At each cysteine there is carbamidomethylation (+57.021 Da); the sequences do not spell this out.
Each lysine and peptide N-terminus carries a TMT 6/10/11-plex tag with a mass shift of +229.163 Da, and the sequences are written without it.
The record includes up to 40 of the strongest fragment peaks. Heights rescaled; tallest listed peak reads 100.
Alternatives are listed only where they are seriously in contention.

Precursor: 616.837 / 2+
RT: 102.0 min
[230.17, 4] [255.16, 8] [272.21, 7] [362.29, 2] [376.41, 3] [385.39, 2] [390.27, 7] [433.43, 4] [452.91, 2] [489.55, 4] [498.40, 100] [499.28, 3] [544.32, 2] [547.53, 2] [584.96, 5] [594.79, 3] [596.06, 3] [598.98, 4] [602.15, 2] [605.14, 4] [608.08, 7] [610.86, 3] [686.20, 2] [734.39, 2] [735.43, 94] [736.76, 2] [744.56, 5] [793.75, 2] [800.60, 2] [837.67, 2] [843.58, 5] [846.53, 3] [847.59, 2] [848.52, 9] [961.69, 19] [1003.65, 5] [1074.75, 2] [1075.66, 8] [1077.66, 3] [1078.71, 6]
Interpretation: CVMDLLPR
Probability: 0.99
Not ruled out: -
Calculated mass: 1231.6620 Da
Intensity explained: 76%
Backbone bonds with an ion: 5 of 7
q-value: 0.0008
Source protein: Protein phosphatase Mn(2+)-dependent 1K (Ppm1k, Q8BXN7)
Residues: 145-152
Order not shown by the fragments: M3-D4, P7-R8
Ions assigned:
m/z 255.16: y2-NH3
m/z 272.21: y2
m/z 362.29: a1
m/z 385.39: y3
m/z 390.27: b1
m/z 498.40: y4
m/z 499.28: y4 isotope
m/z 608.08: parent-H2O++
m/z 735.43: b4
m/z 744.56: y6
m/z 843.58: y7
m/z 848.52: b5
m/z 961.69: b6

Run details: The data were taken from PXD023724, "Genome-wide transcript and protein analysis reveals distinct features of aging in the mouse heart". Sample source (organism): Mus musculus. Cross-sectional aging study of hearts from genetically diverse Diversity Outbred mice at 6, 12 and 18 months of age, combining transcriptome and TMT proteome data to find age-related changes and genetic loci modulating them. Ten mice of mixed age and sex were labelled per TMT 10-plex batch, and each batch was fractionated. The sample: strain: Diversity Outbred; material: heart; mixed in run: 10 mice of ages 6, 12 and 18 months, both sexes. The proteins had been digested by trypsin. MS2 spectra: CID, acquired on Orbitrap Fusion. Low-resolution MS/MS; allow 0.5 m/z on fragment masses.